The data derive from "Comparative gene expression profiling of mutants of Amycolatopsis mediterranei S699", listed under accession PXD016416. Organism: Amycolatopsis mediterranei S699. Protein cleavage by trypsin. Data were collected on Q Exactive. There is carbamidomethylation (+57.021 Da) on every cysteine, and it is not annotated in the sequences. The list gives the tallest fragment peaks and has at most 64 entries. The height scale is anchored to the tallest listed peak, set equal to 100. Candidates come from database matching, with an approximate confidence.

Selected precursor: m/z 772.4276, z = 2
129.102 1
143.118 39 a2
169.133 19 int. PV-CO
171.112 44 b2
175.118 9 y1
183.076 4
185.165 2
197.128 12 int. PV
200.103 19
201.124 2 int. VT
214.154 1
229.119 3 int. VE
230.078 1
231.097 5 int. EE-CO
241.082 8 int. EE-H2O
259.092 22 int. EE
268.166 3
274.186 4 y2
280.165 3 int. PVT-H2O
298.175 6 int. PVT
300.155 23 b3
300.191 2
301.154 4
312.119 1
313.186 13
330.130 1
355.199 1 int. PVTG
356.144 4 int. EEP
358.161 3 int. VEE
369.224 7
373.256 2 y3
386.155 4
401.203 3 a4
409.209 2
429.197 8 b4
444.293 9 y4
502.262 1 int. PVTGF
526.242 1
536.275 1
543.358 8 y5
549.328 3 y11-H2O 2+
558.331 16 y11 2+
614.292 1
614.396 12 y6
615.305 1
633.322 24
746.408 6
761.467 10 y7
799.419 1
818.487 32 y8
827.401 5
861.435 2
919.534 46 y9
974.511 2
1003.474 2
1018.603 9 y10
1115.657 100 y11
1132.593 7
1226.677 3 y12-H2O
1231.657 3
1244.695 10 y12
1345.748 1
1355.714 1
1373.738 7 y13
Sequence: AVEEPVTGFAVAVVR, almost certain
Mods: none | Calculated monoisotopic mass: 1542.8406 Da | Precursor error: +0.0 ppm | Backbone bonds with an ion: 13 of 14 | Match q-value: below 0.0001 | Protein match: tRNA adenosine deaminase-associated protein (RAM_45975, A0A9R0P7I3)
Another precursor seems to contribute: AQLVSALDLPPYEK [z=2] - 200.103 b2 | 313.186 b3 | 633.322 y5 | 746.408 y6 | 861.435 y7 | 974.511 y8 | 1132.593 y10 | 1231.657 y11